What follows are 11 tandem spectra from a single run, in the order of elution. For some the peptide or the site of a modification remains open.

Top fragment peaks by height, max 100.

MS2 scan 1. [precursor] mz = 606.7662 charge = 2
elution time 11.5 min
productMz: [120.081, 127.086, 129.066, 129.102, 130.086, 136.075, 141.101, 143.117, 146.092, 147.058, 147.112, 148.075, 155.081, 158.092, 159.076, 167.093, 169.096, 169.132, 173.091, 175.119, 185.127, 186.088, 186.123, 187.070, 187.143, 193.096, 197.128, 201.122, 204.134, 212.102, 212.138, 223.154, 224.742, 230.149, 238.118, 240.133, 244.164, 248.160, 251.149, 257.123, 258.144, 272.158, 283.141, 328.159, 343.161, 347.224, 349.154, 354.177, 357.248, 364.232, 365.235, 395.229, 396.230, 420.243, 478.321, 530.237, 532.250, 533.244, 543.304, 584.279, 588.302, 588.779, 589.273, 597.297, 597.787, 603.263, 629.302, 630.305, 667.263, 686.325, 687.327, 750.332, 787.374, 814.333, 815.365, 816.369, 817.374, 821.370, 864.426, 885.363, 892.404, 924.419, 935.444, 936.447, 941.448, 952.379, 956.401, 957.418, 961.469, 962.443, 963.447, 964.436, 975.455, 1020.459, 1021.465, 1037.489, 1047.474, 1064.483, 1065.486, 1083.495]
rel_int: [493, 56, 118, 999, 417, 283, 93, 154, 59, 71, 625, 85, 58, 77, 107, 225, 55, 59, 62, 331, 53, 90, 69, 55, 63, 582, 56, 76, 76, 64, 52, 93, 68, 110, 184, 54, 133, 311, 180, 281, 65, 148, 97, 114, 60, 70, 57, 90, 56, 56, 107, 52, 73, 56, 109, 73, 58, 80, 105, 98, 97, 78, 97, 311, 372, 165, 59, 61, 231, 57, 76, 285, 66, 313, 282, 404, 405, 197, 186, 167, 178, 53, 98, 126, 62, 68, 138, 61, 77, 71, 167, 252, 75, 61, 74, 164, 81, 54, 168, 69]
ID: AGQAAFGNM[Oxidation]C[Propionamide]R
Confidence: 70%
Peak identities:
ion	m/z
y1	175.119
y5	667.263
y6	814.333
y7	885.363
y8	956.401
b2	129.066
b3	257.123
b4	328.159
y1-NH3	158.092
y5-CH4SO	603.263
y6-CH4SO	750.332
y7-CH4SO	821.370
y8-CH4SO	892.404
y9-CH4SO	1020.459
imm. F	120.081
y9-CH4SO isotope	1021.465

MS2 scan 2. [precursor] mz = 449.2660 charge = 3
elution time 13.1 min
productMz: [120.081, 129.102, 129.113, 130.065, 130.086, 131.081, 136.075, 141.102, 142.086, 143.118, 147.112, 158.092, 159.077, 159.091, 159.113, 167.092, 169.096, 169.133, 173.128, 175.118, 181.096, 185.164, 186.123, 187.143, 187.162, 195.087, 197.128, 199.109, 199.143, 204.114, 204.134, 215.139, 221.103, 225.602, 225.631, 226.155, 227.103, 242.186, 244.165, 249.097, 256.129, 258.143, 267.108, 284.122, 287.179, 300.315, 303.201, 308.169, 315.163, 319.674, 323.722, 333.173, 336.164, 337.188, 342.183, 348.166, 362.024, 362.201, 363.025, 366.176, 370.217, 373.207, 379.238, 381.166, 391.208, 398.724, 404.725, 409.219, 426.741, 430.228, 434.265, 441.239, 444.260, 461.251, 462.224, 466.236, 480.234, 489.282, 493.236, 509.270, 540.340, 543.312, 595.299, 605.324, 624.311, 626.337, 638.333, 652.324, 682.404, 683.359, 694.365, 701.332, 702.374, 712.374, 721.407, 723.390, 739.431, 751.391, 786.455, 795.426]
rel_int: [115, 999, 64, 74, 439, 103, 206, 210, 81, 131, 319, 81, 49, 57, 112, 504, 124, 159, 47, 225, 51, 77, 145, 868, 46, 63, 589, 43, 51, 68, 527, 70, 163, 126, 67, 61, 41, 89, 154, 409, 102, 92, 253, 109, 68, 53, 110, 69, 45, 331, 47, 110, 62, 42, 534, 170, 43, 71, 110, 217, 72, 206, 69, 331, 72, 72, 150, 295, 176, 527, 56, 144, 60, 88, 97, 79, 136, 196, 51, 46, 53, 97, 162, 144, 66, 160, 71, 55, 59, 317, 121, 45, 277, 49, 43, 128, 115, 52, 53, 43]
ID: EHVIKPVIPE[Carbamidomethyl]K
Confidence: 75%
Peak identities:
ion	m/z
y1	147.112
y2	333.173
y2++	167.092
y3	430.228
y4	543.312
y6	739.431
y6++	370.217
y7++	434.265
y9++	540.340
b2	267.108
b3	366.176
y1-H2O	129.102
y1-NH3	130.086
y2-H2O	315.163
b2-H2O	249.097
b3-H2O	348.166
b4-H2O	461.251
b7-NH3	786.455

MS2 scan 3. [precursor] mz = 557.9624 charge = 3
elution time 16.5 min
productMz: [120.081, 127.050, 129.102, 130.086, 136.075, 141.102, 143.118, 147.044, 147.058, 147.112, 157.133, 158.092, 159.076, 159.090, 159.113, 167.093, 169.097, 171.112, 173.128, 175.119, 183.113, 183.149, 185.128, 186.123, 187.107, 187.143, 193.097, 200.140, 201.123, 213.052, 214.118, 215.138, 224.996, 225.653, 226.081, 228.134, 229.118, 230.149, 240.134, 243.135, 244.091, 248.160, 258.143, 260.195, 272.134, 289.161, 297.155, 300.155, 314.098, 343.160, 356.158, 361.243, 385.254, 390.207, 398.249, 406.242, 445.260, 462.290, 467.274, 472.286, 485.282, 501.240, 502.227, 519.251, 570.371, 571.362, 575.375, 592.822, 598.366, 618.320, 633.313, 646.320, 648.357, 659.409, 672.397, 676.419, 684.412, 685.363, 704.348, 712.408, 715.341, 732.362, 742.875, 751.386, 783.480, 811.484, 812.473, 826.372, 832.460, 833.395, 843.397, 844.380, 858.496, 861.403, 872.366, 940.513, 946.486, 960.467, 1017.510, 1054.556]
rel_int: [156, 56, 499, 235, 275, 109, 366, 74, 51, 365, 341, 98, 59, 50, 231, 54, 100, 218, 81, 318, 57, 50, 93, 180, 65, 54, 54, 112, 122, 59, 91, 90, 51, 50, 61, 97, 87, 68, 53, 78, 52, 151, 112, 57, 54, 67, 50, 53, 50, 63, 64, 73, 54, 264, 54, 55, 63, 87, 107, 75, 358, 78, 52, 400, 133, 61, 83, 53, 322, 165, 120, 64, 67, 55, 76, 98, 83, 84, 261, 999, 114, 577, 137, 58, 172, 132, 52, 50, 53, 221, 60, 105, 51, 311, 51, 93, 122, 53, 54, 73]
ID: [Carbamidomethyl]-RLASINVENVETNR
Confidence: 70%
Peak identities:
ion	m/z
y1	175.119
y2	289.161
y3	390.207
y4	519.251
y5	618.320
y6	732.362
y7	861.403
y8	960.467
b3	398.249
b4	485.282
b5	598.366
b6	712.408
b7	811.484
b7++	406.242
b8	940.513
b9	1054.556
y1-NH3	158.092
y2-NH3	272.134
y4-H2O	501.240
y4-NH3	502.227
y6-NH3	715.341
y7-H2O	843.397
y7-NH3	844.380
b4-H2O	467.274
a5	570.371
a6	684.412
a7	783.480
internal-NVE	343.160

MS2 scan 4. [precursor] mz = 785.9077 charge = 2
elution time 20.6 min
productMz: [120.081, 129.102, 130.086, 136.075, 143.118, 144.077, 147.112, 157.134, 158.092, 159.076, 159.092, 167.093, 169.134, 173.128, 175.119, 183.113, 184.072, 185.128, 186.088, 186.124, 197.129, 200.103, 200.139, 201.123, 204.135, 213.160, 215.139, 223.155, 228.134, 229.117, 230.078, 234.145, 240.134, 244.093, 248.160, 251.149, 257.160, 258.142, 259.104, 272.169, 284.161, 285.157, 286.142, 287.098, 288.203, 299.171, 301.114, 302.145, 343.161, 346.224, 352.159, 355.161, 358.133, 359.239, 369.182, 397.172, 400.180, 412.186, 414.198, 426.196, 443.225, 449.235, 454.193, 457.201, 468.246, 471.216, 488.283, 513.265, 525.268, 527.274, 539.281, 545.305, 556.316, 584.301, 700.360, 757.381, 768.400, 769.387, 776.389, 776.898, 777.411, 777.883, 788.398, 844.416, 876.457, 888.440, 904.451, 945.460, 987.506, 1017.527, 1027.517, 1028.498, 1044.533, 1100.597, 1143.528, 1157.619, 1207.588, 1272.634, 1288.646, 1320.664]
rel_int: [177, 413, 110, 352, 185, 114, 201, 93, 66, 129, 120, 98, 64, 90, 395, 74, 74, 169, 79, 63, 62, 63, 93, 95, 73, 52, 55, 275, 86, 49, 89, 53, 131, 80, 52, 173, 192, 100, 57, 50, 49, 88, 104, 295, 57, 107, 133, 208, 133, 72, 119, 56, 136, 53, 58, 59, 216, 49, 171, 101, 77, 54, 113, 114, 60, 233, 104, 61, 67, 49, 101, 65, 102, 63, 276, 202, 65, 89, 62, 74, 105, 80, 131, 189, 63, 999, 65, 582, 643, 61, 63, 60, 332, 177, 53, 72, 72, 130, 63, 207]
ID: LANDLVTSPD[Carbamidomethyl]ELAR
Confidence: 30%
Alternative assignments: LANDLVTSPDE[Carbamidomethyl]LAR (prob. 25%); LAND[Carbamidomethyl]LVTSPDELAR (prob. 15%)
The doubt is over which residue is modified.
Peak identities (best match):
ion	m/z
y1	175.119
y3	359.239
y4	488.283
y6	757.381
y7	844.416
y8	945.460
y9	1044.533
y10	1157.619
y11	1272.634
b2	185.128
b3	299.171
b4	414.198
b5	527.274
y1-NH3	158.092
b4-NH3	397.172
a2	157.134
precursor-H2O++	776.898
internal-TSP	286.142
internal-AND	301.114
internal-NDL	343.161

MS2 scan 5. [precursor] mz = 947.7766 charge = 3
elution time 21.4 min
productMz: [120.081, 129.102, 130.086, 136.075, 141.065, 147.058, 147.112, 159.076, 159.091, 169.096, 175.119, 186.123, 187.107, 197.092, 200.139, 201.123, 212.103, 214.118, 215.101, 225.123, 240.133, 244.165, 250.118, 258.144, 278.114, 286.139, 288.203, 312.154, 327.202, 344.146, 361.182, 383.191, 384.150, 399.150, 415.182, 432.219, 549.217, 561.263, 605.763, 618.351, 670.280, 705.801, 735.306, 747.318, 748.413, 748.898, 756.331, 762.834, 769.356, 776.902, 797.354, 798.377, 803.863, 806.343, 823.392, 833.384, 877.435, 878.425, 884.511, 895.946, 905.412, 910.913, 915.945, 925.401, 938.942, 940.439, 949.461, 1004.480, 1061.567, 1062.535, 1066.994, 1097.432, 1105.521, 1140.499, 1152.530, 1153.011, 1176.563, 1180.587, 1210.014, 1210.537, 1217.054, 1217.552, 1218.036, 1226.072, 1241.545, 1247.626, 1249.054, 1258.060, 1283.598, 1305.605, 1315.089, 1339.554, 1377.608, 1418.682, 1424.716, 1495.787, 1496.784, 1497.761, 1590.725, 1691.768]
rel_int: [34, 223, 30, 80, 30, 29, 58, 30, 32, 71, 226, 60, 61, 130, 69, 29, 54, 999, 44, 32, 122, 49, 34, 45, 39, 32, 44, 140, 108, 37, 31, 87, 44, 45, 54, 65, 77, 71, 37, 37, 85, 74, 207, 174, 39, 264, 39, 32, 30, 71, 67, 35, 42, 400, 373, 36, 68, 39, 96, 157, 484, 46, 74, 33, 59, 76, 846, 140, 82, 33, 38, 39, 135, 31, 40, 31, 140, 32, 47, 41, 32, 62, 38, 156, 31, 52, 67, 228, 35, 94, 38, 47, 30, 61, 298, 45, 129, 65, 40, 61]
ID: VNLPNGDM[Oxidation]VGHTGDIEATVVAC[Propionamide]EAADR
Confidence: 90%
Peak identities:
ion	m/z
y1	175.119
y3	361.182
y4	432.219
y5	561.263
y6	735.306
y7	806.343
y8	905.412
y9	1004.480
y10	1105.521
y11	1176.563
y12	1305.605
y13	1418.682
y15	1590.725
y24++	1258.060
b2	214.118
b3	327.202
b16++	833.384
y24-H2O++	1249.054
b2-NH3	197.092
b18-NH3++	910.913
a2	186.123
internal-GDI	286.139
internal-PNGD	384.150
internal-GDIE	415.182

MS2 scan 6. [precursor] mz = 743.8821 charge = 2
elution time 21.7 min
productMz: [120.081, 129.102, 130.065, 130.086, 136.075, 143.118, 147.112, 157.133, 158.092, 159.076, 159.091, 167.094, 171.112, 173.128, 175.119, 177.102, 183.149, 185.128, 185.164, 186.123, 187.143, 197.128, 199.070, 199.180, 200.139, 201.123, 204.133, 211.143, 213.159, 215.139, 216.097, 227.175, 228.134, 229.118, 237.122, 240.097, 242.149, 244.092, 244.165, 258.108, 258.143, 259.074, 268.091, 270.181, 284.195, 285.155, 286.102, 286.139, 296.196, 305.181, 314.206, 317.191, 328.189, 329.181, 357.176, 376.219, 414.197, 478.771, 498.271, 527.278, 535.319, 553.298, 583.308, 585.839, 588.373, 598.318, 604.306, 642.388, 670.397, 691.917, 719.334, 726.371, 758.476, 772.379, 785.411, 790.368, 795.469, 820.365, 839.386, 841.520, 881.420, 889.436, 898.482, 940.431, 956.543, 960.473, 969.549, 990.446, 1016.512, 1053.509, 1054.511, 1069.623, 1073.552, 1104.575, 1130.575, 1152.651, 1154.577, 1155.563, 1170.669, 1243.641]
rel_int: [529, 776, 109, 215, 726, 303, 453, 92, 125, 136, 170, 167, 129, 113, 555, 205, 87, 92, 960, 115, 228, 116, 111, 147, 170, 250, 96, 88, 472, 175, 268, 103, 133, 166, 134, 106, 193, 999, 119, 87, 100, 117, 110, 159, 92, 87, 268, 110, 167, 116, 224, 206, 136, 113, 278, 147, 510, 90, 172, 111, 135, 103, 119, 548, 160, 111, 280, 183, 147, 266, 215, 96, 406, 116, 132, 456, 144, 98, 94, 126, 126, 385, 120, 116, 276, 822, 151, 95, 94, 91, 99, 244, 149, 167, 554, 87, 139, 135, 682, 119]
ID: [Carbamidomethyl]-ADIGIAVADATDAAR
Confidence: 55%
Alternative assignments: AD[Carbamidomethyl]IGIAVADATDAAR (prob. 15%)
The doubt is over which residue is modified.
Peak identities (best match):
ion	m/z
y1	175.119
y3	317.191
y6	604.306
y7	719.334
y8	790.368
y9	889.436
y10	960.473
y11	1073.552
y12	1130.575
b2	244.092
b3	357.176
b4	414.197
b5	527.278
b6	598.318
y1-NH3	158.092
a2	216.097
a3	329.181
internal-GIA	242.149
internal-ADA	258.108
internal-IGI	284.195
internal-DIG	286.139

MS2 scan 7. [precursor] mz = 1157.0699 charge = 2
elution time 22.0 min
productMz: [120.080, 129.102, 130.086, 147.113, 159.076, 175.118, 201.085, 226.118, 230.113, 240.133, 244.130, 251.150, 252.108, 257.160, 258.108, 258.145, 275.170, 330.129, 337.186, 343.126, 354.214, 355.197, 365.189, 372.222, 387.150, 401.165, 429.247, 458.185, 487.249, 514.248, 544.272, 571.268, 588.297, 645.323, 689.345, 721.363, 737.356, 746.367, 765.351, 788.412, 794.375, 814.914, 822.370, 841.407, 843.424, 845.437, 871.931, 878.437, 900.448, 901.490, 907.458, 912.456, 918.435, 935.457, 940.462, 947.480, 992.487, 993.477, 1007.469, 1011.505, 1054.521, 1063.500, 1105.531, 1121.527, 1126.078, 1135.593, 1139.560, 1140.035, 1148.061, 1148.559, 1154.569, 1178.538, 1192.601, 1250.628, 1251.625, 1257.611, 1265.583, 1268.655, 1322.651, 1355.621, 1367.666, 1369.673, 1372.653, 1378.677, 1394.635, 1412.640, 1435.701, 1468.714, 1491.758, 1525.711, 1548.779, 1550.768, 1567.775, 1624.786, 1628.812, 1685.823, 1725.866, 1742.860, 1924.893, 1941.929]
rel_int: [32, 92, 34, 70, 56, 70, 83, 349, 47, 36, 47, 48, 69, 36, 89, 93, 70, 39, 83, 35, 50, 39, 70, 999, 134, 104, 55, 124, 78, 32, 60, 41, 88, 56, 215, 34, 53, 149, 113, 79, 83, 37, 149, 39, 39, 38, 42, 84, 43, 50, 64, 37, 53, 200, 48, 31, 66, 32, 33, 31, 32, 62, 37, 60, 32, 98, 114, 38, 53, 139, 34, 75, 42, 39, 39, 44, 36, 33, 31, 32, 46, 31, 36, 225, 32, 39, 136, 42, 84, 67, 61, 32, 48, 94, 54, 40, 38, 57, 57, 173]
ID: [Carbamidomethyl]-AEEAINHLGADSFLVTTDPQK
Confidence: 45%
Alternative assignments: AE[Carbamidomethyl]EAINHLGADSFLVTTDPQK (prob. 15%); AEE[Carbamidomethyl]AINHLGADSFLVTTDPQK (prob. 10%)
The doubt is over which residue is modified.
Peak identities (best match):
ion	m/z
y1	147.113
y2	275.170
y3	372.222
y4	487.249
y5	588.297
y6	689.345
y7	788.412
y8	901.490
y10	1135.593
y11	1250.628
y13	1378.677
y14	1491.758
y15	1628.812
y15++	814.914
y16	1742.860
y16++	871.931
b2	258.108
b3	387.150
b4	458.185
b5	571.268
b7	822.370
b8	935.457
b9	992.487
b10	1063.500
b11	1178.538
b12	1265.583
b13	1412.640
b14	1525.711
b15	1624.786
b18	1941.929
y1-H2O	129.102
y1-NH3	130.086
y2-H2O	257.160
y2-NH3	258.145
y3-H2O	354.214
y3-NH3	355.197
b8-NH3	918.435
b13-H2O	1394.635
b18-NH3	1924.893
a2	230.113
a7	794.375
a8	907.458
precursor-H2O++	1148.061
precursor-NH3++	1148.559
internal-EA	201.085
internal-PQ	226.118
internal-HL	251.150
internal-NH	252.108
internal-EEA	330.129
internal-INH	365.189
imm. F	120.080
y11 isotope	1251.625

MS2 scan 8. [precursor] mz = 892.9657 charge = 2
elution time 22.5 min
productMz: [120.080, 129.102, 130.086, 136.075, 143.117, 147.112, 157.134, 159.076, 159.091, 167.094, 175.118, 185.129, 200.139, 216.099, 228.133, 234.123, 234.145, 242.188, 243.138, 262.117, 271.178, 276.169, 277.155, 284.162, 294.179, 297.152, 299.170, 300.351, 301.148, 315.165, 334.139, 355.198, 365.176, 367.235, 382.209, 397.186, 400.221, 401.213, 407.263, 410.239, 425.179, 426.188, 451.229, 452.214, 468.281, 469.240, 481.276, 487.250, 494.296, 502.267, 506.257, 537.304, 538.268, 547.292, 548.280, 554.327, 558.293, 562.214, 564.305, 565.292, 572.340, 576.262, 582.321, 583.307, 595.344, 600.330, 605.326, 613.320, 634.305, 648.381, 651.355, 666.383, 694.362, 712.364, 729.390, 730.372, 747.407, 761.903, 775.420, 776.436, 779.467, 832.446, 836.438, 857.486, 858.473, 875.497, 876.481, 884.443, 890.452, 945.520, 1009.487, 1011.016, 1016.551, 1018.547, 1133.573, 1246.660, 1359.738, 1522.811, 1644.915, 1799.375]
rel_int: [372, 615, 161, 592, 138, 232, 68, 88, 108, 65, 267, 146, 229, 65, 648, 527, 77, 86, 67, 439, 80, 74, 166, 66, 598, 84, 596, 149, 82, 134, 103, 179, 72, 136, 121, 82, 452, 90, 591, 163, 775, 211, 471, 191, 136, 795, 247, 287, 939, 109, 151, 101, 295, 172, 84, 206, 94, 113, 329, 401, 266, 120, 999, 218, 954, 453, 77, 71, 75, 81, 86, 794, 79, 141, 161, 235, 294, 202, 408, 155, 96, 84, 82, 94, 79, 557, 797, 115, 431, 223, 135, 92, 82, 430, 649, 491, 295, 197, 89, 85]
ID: NFYLIDKDGLVTTER via the M+1 peak
Confidence: 99%
Peak identities:
ion	m/z
y1	175.118
y4	506.257
y5	605.326
y7	775.420
y8	890.452
y9	1018.547
y10	1133.573
y11	1246.660
y12	1359.738
y13	1522.811
y13++	761.903
b2	262.117
b3	425.179
b4	538.268
b5	651.355
b8	1009.487
y10-H2O++	558.293
a2	234.123
a3	397.186
internal-KDG	301.148
internal-FYLI	537.304
imm. F	120.080
imm. Y	136.075

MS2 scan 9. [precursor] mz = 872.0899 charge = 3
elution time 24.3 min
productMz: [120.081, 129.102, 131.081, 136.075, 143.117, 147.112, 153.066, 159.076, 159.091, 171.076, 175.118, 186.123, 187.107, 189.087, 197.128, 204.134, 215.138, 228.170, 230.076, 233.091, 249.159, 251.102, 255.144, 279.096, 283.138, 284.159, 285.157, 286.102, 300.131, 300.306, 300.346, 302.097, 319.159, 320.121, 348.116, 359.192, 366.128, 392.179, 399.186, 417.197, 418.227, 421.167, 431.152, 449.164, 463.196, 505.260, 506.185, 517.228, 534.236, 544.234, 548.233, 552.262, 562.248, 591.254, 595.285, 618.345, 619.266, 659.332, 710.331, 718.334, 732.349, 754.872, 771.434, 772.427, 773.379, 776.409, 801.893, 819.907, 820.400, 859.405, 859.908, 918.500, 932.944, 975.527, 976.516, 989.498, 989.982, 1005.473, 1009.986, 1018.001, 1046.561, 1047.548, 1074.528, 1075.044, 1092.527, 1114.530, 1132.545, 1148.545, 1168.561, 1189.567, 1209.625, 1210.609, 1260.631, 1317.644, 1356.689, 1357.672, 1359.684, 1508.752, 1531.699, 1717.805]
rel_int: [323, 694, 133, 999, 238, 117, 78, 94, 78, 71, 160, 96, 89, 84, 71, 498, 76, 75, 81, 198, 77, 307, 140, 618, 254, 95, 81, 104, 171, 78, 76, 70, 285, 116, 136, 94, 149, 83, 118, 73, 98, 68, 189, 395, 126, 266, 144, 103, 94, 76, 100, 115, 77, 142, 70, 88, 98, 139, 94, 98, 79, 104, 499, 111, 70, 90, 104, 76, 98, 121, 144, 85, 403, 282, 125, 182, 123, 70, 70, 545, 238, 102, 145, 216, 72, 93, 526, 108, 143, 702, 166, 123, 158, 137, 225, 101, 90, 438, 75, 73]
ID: YDSTLGIFDADVKPSGD[Carbamidomethyl]SALSVDGK
Confidence: 70%
Peak identities:
ion	m/z
y1	147.112
y2	204.134
y3	319.159
y4	418.227
y5	505.260
y6	618.345
y8	776.409
y10	1005.473
y11	1092.527
y12	1189.567
y12++	595.285
y13	1317.644
y13++	659.332
y16++	801.893
y17	1717.805
y17++	859.405
y18++	932.944
y19++	989.498
y20++	1018.001
y21++	1074.528
y23++	1168.561
b2	279.096
b3	366.128
b22++	1148.545
y1-H2O	129.102
y2-H2O	186.123
y2-NH3	187.107
b3-H2O	348.116
b4-H2O	449.164
b5-H2O	562.248
b6-H2O	619.266
b7-H2O	732.349
a2	251.102
internal-SA-CO	131.081
internal-SA	159.076
internal-ST-H2O	171.076
internal-ST	189.087
internal-TL-H2O	197.128
internal-TL	215.138
internal-VK	228.170
internal-GD[Carbamidomethyl]	230.076
internal-DAD	302.097
internal-STLG	359.192
internal-DSTL	417.197
imm. F	120.081
imm. Y	136.075
y17++ isotope	859.908

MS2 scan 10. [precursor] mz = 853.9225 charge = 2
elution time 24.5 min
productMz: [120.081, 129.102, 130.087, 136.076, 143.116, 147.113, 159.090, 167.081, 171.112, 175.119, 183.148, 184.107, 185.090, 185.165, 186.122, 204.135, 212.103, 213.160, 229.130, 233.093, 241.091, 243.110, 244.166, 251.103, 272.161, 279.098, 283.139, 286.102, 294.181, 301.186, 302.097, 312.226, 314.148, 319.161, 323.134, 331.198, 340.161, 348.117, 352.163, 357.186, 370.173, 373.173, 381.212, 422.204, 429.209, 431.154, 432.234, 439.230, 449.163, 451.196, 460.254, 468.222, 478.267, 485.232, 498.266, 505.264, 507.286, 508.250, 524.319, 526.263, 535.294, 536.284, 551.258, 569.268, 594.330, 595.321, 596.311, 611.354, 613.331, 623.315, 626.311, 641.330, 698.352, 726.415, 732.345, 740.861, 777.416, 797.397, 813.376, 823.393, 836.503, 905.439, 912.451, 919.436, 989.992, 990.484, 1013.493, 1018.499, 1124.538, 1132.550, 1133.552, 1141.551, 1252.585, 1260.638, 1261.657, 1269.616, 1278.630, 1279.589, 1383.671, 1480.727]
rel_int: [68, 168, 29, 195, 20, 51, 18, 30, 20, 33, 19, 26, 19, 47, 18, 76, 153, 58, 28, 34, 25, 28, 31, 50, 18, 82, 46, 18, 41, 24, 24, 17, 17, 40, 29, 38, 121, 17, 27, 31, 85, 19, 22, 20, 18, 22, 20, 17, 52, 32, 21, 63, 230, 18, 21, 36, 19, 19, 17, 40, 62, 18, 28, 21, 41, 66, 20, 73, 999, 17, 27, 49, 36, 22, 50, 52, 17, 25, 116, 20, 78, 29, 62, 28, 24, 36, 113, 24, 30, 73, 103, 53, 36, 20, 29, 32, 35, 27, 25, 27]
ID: LVESPYVDSID[Carbamidomethyl]WAR
Confidence: 30%
Alternative assignments: LVESPYVD[Carbamidomethyl]SIDWAR (prob. 10%)
The doubt is over which residue is modified.
Peak identities (best match):
ion	m/z
y1	175.119
y3	432.234
y7	919.436
y8	1018.499
y10	1278.630
b2	213.160
b9	990.484
y2-NH3	229.130
a2	185.165
imm. Y	136.076
imm. W	159.090

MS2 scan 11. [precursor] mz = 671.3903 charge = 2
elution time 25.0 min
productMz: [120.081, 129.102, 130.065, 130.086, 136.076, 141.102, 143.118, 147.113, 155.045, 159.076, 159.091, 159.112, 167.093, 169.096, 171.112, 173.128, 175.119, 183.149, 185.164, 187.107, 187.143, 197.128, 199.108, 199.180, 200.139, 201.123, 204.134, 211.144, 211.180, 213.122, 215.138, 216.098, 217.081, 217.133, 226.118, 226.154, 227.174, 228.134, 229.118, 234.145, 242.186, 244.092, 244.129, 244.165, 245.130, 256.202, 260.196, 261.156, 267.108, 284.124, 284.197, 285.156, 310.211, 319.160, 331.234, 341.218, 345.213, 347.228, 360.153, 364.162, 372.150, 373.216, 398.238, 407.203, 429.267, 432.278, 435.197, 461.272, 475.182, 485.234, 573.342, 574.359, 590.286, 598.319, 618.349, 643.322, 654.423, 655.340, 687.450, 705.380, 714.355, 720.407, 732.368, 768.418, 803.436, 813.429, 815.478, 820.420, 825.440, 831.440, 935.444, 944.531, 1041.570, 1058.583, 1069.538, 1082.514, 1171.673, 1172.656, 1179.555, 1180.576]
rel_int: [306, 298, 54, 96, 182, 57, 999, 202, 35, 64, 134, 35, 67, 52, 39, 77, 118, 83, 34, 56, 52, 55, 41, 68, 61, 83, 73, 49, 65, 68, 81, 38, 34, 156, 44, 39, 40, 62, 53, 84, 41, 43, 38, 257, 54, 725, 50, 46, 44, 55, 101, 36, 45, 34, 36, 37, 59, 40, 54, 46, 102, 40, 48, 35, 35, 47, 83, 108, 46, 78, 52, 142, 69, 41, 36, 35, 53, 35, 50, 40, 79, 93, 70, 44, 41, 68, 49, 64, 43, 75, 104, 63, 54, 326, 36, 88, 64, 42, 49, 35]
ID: [Carbamidomethyl]-LLNEQILNLSK
Confidence: 85%
Peak identities:
ion	m/z
y1	147.113
y2	234.145
y3	347.228
y4	461.272
y5	574.359
y6	687.450
y8	944.531
y9	1058.583
y10	1171.673
b1	171.112
b2	284.197
b3	398.238
b5	655.340
b6	768.418
y1-H2O	129.102
y1-NH3	130.086
y9-NH3	1041.570
a1	143.118
a2	256.202
internal-ILN	341.218
internal-NEQ	372.150
internal-LNEQ	485.234

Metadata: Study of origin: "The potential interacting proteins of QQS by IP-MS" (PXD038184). Taxonomy: Arabidopsis thaliana. The sample: material: anthers; time: flower stage 12-15; extract: immunoprecipitate. Proteins were proteolysed with trypsin. MS/MS on LTQ, fragmentation by HCD.